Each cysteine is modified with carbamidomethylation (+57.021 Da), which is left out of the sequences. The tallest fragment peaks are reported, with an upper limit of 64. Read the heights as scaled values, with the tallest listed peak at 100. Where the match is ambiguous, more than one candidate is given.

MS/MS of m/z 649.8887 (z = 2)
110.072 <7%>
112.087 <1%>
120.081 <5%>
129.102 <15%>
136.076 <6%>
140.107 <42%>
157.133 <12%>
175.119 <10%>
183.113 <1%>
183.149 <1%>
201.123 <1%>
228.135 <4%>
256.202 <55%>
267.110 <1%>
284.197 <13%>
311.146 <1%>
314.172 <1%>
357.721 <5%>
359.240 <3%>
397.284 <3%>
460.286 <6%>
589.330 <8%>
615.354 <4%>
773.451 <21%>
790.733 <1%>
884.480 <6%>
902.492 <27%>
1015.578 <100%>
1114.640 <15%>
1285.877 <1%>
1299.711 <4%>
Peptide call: K(prop)VLEK(prop)ETALR, highly likely
PTMs: propionylation on K1 and propionylation on K5; Molecular formula: C58H103N15O18; Theoretical neutral mass: 1297.7606 Da; Source protein: Ribosomal RNA-processing protein 15 (RRP15, Q06511); Position in protein: 178-187; Residues whose order the peaks leave open: A8-L9
Assigned peaks: 112.087 imm. R-NH3, 157.133 a1+, 175.119 y1+, 256.202 a2+, 284.197 b2+, 314.172 int EK(prop), 359.240 y3+, 397.284 b3+, 460.286 y4+, 589.330 y5+, 773.451 y6+, 884.480 y7-H2O+, 902.492 y7+, 1015.578 y8+, 1114.640 y9+

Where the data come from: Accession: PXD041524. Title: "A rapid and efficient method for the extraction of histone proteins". The sample is from Saccharomyces cerevisiae. The study develops a filter-aided sample preparation method using acidified ethanol to extract histones from yeast and mammalian cells, aiming to preserve histone integrity and prevent H3 N-terminal clipping. Histone modifications are then profiled by LC-MS/MS, including in fungal clinical isolates available in small amounts. Proteins were subjected to digestion with trypsin. The mass spectrometer used for acquisition was Q Exactive HF.